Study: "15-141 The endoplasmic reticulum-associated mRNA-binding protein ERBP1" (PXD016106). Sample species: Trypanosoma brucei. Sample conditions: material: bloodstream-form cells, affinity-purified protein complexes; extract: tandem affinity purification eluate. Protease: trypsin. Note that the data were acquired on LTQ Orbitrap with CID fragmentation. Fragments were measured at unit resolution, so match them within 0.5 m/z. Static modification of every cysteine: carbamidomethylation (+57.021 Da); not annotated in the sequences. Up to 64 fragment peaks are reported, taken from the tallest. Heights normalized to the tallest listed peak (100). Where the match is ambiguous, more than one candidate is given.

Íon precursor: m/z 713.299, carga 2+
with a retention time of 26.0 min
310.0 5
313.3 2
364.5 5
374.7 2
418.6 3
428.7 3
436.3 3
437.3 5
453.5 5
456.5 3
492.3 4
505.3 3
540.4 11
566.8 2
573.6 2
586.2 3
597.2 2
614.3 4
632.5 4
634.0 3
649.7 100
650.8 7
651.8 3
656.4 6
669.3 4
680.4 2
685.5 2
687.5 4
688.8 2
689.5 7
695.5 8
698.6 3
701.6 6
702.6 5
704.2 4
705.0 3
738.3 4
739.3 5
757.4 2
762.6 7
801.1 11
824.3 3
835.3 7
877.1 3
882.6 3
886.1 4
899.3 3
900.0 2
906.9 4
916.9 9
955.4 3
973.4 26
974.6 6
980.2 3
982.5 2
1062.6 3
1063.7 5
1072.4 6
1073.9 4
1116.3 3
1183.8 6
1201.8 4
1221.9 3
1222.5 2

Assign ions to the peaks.
492.3: y(5)+
739.3: y(7)+ +SC
973.4: y(9)+ +SM(+15.99)
1072.4: y(10)+ +V
649.7: y(12)++ +PQ
453.5: b(5)+
540.4: b(6)+ +S
687.5: b(7)+ +M(+15.99)
1062.6: b(11)+
1222.5: b(12)+ +C
955.4: y(9)-H2O+
436.3: b(5)-NH3+
669.3: b(7)-H2O+
757.4: b(8)-NH3+

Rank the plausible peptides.
GAPQVSM(+15.99)SCGACGK
Certainty: 0.99

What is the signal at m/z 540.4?
The ion b(6)+ accounts for m/z 540.4: the first 6 residues (GAPQVS), charge 1+.

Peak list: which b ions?
b5, b6, b7, b11 and b12.

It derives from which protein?
Eukaryotic translation initiation factor 5, putative (Tb10.70.4880, Q38BW8), residues 121 to 134.

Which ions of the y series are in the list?
y5, y7, y9, y10 and y12.